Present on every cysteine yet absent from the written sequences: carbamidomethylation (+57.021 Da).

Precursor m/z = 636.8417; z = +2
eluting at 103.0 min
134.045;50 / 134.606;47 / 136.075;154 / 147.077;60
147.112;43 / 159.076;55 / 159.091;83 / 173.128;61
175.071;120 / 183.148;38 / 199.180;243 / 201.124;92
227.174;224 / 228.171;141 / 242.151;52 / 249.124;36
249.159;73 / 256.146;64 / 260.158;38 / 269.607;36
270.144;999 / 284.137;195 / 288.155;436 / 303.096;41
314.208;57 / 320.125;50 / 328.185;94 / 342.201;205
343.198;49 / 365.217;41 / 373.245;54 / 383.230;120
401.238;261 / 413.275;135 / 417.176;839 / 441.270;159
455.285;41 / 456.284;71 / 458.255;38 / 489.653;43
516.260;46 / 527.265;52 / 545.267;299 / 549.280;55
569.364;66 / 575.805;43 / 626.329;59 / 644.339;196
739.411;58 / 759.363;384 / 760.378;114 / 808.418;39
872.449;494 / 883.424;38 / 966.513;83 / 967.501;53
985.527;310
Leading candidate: SSILLDVKPWD - high
Modified residues: none
Molecular formula: C59H93N13O18
Precursor error: -5.7 ppm
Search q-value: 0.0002
Cleavage: one end was not made by the enzyme
Identified fragments: 134.045 is y1+ | 147.077 is a2+ | 159.091 is imm W | 173.128 is internal SI-CO | 175.071 is b2+ | 199.180 is internal IL-CO | 201.124 is internal SI | 227.174 is internal IL | 228.171 is internal VK | 256.146 is internal PW-CO | 260.158 is a3+ | 270.144 is b3-H2O+ | 284.137 is internal PW | 288.155 is b3+ | 314.208 is internal SIL | 320.125 is y2+ | 328.185 is internal LDV | 342.201 is internal LLD | 343.198 is internal DVK | 373.245 is a4+ | 383.230 is b4-H2O+ | 401.238 is b4+ | 417.176 is y3+ | 441.270 is internal LLDV | 455.285 is internal ILLD | 456.284 is internal LDVK | 527.265 is y4-H2O+ | 545.267 is y4+ | 626.329 is y5-H2O+ | 644.339 is y5+ | 759.363 is y6+ | 872.449 is y7+ | 985.527 is y8+

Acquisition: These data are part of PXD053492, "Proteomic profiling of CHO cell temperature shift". The sample analysed here came from Cricetulus griseus. Sample conditions: strain: CHO-K1 (monoclonal antibody producing); material: cells; medium: SFM-II; treatment: temperature shift to 31 °C. The enzyme used for digestion was trypsin. Fragmentation was carried out by HCD, with Orbitrap Eclipse as the instrument.